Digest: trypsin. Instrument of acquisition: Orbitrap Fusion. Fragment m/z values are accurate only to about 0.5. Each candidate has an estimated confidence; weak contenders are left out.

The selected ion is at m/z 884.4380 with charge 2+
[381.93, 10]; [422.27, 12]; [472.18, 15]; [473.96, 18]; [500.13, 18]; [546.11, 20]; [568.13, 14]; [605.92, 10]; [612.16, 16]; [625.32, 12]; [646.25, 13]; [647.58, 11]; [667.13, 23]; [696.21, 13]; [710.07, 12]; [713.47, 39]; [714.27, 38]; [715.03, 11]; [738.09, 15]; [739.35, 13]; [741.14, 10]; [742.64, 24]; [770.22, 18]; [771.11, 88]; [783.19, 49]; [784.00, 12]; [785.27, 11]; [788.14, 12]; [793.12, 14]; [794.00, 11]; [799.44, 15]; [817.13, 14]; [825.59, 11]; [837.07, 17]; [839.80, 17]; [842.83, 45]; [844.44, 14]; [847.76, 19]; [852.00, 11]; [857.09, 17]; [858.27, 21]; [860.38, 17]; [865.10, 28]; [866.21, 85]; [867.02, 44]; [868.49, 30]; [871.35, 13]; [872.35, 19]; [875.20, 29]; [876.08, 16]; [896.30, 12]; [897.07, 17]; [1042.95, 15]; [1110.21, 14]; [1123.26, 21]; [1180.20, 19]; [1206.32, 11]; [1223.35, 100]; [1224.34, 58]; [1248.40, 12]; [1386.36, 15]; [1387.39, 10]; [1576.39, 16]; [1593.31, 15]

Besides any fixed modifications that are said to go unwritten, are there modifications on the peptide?
Modifications to report: none.

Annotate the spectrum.
381.93 is b5 | 473.96 is y4 | 612.16 is y11(2+) | 646.25 is y6 | 771.11 is y14(2+) | 783.19 is y7 | 784.00 is y7+i | 872.35 is b9 | 875.20 is parent-18(2+) | 896.30 is y8 | 1206.32 is y11-17 | 1223.35 is y11 | 1224.34 is y11+i | 1386.36 is y12 | 1387.39 is y12+i

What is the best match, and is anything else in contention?
1) VGAGPYPTEIHGDIADR (confidence 99%)

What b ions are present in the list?
b5 and b9.

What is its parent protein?
Adenylosuccinate synthetase, chloroplastic (PURA, A0A8T2QQL3), residues 346 to 362.